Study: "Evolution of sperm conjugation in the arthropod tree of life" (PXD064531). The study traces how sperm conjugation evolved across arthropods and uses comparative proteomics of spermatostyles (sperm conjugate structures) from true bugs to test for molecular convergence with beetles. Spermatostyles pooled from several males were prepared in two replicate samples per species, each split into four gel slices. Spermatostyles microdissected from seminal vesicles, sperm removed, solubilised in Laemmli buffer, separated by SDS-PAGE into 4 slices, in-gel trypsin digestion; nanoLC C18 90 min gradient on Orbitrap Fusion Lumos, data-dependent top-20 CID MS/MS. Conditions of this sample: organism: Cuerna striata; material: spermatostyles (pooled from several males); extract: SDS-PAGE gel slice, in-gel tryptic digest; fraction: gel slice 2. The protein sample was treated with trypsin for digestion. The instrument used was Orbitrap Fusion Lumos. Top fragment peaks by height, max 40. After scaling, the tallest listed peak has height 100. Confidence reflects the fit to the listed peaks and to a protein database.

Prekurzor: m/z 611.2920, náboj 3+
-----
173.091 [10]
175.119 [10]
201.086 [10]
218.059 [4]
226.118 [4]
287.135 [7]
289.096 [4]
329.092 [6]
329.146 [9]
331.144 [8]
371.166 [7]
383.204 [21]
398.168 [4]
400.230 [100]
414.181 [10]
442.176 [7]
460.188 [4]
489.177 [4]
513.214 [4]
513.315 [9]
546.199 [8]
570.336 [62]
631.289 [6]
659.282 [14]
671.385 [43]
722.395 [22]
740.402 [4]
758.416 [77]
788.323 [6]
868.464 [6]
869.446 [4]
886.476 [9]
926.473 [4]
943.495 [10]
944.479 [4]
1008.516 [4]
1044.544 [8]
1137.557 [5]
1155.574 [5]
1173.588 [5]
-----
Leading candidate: AEQC[Carbamidomethyl]GIETGQSTGIPQR - 0.99
Elemental formula: C73H122N24O29S | Backbone bonds with an ion: 14 of 16 | Order not fixed by the main ion series: A1-E2, P15-Q16
Fragment assignments:
m/z 173.091: a2
m/z 175.119: y1
m/z 201.086: b2
m/z 218.059: int. C[Carbamidomethyl]G
m/z 226.118: int. PQ
m/z 287.135: int. TGQ
m/z 289.096: int. QC[Carbamidomethyl]
m/z 329.146: b3
m/z 331.144: int. C[Carbamidomethyl]GI
m/z 383.204: y3-NH3
m/z 400.230: y3
m/z 460.188: int. C[Carbamidomethyl]GIE
m/z 489.177: b4
m/z 513.315: y4
m/z 546.199: b5
m/z 570.336: y5
m/z 631.289: a6
m/z 659.282: b6
m/z 671.385: y6
m/z 740.402: y7-H2O
m/z 758.416: y7
m/z 788.323: b7
m/z 868.464: y8-H2O
m/z 869.446: y8-NH3
m/z 886.476: y8
m/z 926.473: y9-NH3
m/z 943.495: y9
m/z 1044.544: y10
m/z 1155.574: y11-H2O
m/z 1173.588: y11